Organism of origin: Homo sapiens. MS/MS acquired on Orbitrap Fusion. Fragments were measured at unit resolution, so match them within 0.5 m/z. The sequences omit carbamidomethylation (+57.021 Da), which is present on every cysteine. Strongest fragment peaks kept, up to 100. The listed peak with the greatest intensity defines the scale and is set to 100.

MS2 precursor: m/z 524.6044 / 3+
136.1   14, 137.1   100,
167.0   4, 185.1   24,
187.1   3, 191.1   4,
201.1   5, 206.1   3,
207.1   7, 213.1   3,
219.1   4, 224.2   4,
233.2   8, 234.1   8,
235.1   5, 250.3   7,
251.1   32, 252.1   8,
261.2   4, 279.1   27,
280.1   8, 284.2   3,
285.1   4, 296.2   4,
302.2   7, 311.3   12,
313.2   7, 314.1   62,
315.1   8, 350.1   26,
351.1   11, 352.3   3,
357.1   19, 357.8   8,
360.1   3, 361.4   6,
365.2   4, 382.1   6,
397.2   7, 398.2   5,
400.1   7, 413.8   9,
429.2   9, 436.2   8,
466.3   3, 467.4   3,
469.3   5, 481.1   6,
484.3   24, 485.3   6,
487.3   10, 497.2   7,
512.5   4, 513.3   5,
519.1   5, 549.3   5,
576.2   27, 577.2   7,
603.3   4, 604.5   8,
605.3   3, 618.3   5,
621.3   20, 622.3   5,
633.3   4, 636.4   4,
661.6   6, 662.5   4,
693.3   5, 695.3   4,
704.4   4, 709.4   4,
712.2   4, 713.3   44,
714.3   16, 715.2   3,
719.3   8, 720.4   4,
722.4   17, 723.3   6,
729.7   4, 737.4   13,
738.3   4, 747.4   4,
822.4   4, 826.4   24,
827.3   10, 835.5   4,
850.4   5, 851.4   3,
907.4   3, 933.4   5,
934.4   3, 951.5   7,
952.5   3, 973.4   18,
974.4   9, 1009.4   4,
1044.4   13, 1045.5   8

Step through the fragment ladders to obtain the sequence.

In neutral form, the 3+ precursor at m/z 524.6044 has a mass of 1570.791 Da.

Starting from water plus a proton (19.018), the y series reads from the C-terminus:
y ion 185.1: +166.1 = a gap, not read here
y ion 314.1: +129.0 = E
y ion 429.2: +115.1 = D
y ion 576.2: +147.0 = F
y ion 713.3: +137.1 = H
y ion 826.4: +113.1 = L/I
y ion 973.4: +147.0 = F
y ion 1044.4: +71.0 = A
Delta (MH+ - last y): 527.4 = a gap, not read here

So far the sequence reads [527.4]AFLHFDE[166.1], with masses in place of the unread parts. L = Leu or Ile.

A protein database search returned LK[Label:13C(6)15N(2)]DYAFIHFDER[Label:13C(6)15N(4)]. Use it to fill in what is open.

- LK[Label:13C(6)15N(2)]DY: calculated 527.283, observed 527.4
- R[Label:13C(6)15N(4)]: calculated 166.109, observed 166.1
Its calculated mass is 1570.790 Da, and the precursor gives 1570.791.

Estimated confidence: firm, 99%
Marked peaks: 136.1 = Imm-Y, 185.1 = y1, 233.2 = b2-NH3, 296.2 = y2-H2O, 314.1 = y2, 357.1 = y5²⁺, 365.2 = b3, 413.8 = y6²⁺, 429.2 = y3, 487.3 = y7²⁺, 576.2 = y4, 577.2 = y4 iso1, 604.5 = y9²⁺, 695.3 = y5-H2O, 713.3 = y5, 714.3 = y5 iso1, 826.4 = y6, 827.3 = y6 iso1, 973.4 = y7, 974.4 = y7 iso1, 1044.4 = y8, 1045.5 = y8 iso1